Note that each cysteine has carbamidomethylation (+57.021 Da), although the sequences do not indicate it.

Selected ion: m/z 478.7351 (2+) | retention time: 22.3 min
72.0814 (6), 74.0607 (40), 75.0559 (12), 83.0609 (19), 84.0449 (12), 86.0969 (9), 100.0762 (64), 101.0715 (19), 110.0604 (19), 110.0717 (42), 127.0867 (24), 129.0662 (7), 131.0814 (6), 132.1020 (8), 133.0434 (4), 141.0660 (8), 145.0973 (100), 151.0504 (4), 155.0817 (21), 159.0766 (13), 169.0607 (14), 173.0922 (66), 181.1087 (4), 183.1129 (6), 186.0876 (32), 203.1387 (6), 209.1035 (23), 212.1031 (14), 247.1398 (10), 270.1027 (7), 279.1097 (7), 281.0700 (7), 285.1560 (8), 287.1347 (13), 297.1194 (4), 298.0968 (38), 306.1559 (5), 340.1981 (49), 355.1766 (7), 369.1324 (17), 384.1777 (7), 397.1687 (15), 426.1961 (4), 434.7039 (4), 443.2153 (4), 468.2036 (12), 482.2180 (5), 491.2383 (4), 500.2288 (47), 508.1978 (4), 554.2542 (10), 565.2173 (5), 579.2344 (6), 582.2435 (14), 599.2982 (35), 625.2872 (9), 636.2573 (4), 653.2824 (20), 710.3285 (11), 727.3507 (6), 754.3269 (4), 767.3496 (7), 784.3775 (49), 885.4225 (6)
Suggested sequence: ATGQVCHAL - 99%
Elemental formula: C39H65N13O13S
Calculated mass: 955.4546 Da
Mass error: +1.1 ppm
Intensity explained: 73%
Bonds covered: 8 of 8
Taxon: Homo sapiens
Assignments:
a2	145.0973
b2	173.0922
y3	340.1981
y7	784.3775
y4	500.2288
immonium H	110.0717
immonium T	74.0607
int(CH)	298.0968
y5	599.2982
int(GQ)	186.0876
int(HA)	209.1035
b2-H2O	155.0817
immonium Q	101.0715
int(CHA)	369.1324
int(VCH)	397.1687
b3-H2O	212.1031
int(TG)	159.0766
int(TGQ)	287.1347
int(VCHA)	468.2036
immonium Q-NH3	84.0449
y6-NH3	710.3285
immonium L/I	86.0969
int(GQV)	285.1560
int(TG-H2O)	141.0660
y1	132.1020
int(CH-CO)	270.1027
y7-NH3	767.3496
y7-NH3^2	384.1777
y2	203.1387
immonium V	72.0814
y8	885.4225
y6	727.3507
int(TG-CO)	131.0814
y4-H2O	482.2180
y8-NH3^2	434.7039
int(HA-CO)	181.1087
y8^2	443.2153
immonium C(cam)	133.0434
b7	754.3269

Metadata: The sample material stems from Homo sapiens. Sample conditions: material: cells; genotype: EGFR T1041A; treatment: EGF; extract: EGFR immunoprecipitate; method: AP-MS, Q Exactive. Fragmentation: HCD.